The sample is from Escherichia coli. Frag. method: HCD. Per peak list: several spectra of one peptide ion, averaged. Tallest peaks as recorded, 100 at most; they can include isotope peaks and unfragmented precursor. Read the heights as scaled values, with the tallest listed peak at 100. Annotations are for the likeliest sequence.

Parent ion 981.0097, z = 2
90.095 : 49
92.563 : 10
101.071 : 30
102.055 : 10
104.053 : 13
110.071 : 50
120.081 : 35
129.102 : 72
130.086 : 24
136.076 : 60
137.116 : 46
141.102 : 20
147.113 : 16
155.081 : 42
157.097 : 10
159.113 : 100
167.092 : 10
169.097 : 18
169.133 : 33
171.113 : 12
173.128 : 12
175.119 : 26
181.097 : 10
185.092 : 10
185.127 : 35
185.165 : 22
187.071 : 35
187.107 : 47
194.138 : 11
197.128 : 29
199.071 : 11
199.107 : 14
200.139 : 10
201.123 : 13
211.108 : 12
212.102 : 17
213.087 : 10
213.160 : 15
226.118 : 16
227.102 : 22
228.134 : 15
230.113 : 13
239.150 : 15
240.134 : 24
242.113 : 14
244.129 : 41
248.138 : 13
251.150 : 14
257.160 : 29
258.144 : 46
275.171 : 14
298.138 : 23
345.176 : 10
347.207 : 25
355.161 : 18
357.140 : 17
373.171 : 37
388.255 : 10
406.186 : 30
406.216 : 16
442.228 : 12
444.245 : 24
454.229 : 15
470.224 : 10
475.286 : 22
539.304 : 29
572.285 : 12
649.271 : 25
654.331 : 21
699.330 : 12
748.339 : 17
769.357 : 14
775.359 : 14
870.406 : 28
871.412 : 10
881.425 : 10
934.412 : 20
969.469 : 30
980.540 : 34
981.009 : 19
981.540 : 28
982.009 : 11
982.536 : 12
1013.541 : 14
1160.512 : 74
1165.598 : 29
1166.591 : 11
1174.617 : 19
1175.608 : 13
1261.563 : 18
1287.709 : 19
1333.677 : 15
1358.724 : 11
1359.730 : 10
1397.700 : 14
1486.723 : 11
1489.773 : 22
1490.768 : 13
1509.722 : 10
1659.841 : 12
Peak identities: imm. Q at 101.071 | imm. E at 102.055 | imm. M at 104.053 | y(1)-H2O at 129.102 | y(1)-NH3 at 130.086 | y(1) at 147.113 | a(2) at 159.113 | b(2)-H2O at 169.097 | b(2) at 187.107 | b(3)-H2O at 226.118 | b(3) at 244.129 | y(2)-H2O at 257.160 | y(2)-NH3 at 258.144 | y(2) at 275.171 | a(4) at 345.176 | b(4)-H2O at 355.161 | b(4) at 373.171 | y(3) at 388.255 | b(5)-H2O at 454.229 | y(4) at 475.286 | prec^2 at 981.009 | y(10) at 1174.617 | y(10) M+1 at 1175.608 | y(11) at 1287.709 | b(14) at 1486.723 | y(13) at 1489.773 | y(13) M+1 at 1490.768
Sequences that fit:
- SVGEVMAIGRTQQESLQK - 0.99
Modified residues: none | Chemical formula: C81H141N25O29S | Explained intensity: 32% | Order not fixed by the main ion series: S1-V2, M6-A7, G9-E14